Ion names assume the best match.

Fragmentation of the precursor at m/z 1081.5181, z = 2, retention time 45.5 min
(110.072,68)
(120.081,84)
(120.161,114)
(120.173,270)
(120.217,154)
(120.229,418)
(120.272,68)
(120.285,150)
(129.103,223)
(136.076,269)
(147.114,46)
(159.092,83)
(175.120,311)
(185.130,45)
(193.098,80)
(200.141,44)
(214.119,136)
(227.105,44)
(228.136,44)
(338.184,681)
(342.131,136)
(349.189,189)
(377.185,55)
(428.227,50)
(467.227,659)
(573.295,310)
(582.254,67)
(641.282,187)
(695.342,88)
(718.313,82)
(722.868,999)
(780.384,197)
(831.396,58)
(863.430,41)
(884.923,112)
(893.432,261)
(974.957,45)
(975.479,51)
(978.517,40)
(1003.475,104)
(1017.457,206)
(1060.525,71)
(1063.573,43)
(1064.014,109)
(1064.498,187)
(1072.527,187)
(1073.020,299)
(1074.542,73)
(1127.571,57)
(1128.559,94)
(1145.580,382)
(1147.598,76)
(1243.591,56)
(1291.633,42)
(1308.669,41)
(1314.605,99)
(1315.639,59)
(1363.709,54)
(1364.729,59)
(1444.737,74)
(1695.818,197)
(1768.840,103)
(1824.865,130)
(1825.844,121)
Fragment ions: y1 +R (175.120); y2 +Y (338.184); y3 +E (467.227); y4 +D (582.254); y5 +L (695.342); y8 +FFR (1145.580); y11 +IAD (1444.737); y11 2+ (722.868); y12 2+ +D (780.384); y14 2+ +PE (893.432); y15 2+ +Y (974.957); y16 2+ +G (1003.475); b3 +GVG (214.119); b4 +Y (377.185); b7 +PED (718.313); b8 +I (831.396); b10 +AD (1017.457); b15 (1695.818); b16 +E (1824.865); y8-H2O (1127.571); y8-NH3 (1128.559); y9-NH3 (1243.591); y10-NH3 (1314.605); y14-NH3 (1768.840); y14-NH3 2+ (884.923); a2 (129.103); a4 (349.189); parent-H2O 2+ (1072.527); parent-NH3 2+ (1073.020); int. IA (185.130); int. PE (227.105); int. PED (342.131); int. PEDIAD (641.282); imm. F (120.081); imm. Y (136.076)
Leading candidate: GVGYPEDIADFFRLDEYR (99%)
Chemical formula: C99H140N24O31 | Monoisotopic mass: 2161.0116 Da | Error: +4.6 ppm | Bond coverage: 12 of 17 | Protein match: Glutamate synthase, amidotransferase subunit, putative (DVU_1822, Q72B17) | Position in protein: 162-179 | Species: Nitratidesulfovibrio vulgaris | Precursor neutral mass: 2161.022 Da | Residues the ladder does not order: G1-V2, P5-E6, A9-D10, F11-R13

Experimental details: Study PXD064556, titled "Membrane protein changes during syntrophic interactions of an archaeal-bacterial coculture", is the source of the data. Species listed for the study: Nitratidesulfovibrio vulgaris str. Hildenborough and Methanococcus maripaludis S2. Sample details: material: whole cells; medium: CCMA medium, anaerobic, 37 °C; time: stationary phase. Proteolysis: trypsin. Fragmentation: HCD; instrument: Orbitrap Exploris 480.